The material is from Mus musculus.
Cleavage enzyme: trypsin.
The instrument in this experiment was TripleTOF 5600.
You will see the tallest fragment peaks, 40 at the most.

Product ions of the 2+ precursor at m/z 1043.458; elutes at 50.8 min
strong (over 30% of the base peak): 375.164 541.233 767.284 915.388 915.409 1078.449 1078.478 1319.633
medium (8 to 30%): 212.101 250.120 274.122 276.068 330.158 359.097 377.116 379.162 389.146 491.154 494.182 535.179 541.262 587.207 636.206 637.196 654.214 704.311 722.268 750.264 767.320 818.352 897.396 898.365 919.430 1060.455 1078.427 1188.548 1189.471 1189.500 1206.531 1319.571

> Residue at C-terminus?
K, that is, lysine.

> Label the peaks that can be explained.
704.31 y5+ | 818.35 y6+ | 915.41 y7+ | 1078.48 y8+ | 1206.53 y9+ | 1319.63 y10+ | 274.12 b2+ | 389.15 b3+ | 767.32 b6+ | 897.40 y7-H2O+ | 898.37 y7-NH3+ | 1060.46 y8-H2O+ | 1189.50 y9-NH3+ | 587.21 b5-NH3+ | 750.26 b6-NH3+ | 276.07 C(+57.02)D internal | 377.12 C(+57.02)DT internal | 379.16 TNY internal

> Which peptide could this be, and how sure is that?
IC(+57.02)DTNYIQYPNYC(+57.02)SFK
Confidence: 99%

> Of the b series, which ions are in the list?
b2, b3 and b6.

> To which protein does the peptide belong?
Acrosin-binding protein (Acrbp, Q3V140), residues 473 to 488.

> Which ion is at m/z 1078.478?
m/z 1078.478: y8+, the last 8 residues (YPNYCSFK), charge 1+.